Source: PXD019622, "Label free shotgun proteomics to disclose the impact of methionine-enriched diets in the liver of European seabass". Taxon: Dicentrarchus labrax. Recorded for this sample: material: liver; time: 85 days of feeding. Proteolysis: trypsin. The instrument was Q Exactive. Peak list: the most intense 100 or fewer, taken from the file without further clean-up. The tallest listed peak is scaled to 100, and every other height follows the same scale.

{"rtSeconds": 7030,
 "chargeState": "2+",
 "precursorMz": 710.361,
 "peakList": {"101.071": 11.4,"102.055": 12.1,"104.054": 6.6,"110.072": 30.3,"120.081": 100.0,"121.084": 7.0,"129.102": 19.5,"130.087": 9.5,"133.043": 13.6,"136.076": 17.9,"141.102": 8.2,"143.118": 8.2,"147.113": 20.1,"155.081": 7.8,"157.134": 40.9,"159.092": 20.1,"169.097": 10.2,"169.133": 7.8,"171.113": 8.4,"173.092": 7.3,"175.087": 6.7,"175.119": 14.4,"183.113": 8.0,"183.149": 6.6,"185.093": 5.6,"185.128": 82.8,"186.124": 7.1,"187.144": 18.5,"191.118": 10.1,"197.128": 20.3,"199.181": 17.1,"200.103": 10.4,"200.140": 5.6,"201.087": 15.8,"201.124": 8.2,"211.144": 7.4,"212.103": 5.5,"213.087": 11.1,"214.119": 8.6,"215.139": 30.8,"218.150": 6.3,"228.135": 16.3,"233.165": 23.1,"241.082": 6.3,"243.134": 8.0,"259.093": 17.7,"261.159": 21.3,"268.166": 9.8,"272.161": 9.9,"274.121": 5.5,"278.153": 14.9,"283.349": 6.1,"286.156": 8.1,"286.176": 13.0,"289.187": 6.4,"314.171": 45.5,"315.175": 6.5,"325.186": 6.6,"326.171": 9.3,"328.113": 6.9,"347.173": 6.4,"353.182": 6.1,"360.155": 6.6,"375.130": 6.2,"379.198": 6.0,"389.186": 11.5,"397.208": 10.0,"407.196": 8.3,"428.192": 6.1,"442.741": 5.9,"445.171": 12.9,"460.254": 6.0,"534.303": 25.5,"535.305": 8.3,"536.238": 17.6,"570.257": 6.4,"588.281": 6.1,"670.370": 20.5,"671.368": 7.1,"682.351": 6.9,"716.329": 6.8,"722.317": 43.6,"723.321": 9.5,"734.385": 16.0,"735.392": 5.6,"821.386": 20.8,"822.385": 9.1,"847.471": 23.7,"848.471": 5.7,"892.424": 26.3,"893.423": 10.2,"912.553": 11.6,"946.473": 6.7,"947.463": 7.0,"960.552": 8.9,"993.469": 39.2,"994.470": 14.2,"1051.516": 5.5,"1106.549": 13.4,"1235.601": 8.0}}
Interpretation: LAEITAVWEEMK - secure, 99%
Mods: none | Monoisotopic mass: 1418.7116 Da | Cleavages seen: 10 of 11 | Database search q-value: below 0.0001 | Measured neutral mass: 1418.707 Da
Assignments: 147.11 y1 | 278.15 y2 | 407.20 y3 | 536.24 y4 | 722.32 y5 | 821.39 y6 | 892.42 y7 | 993.47 y8 | 1106.55 y9 | 1235.60 y10 | 185.13 b2 | 314.17 b3 | 129.10 y1-H2O | 130.09 y1-NH3 | 389.19 y3-H2O | 157.13 a2 | 286.18 a3 | 272.16 int(TAV) | 445.17 int(WEE) | 102.06 immonium E | 104.05 immonium M | 159.09 immonium W | 315.18 b3 isotope | 723.32 y5 isotope | 822.39 y6 isotope | 893.42 y7 isotope | 994.47 y8 isotope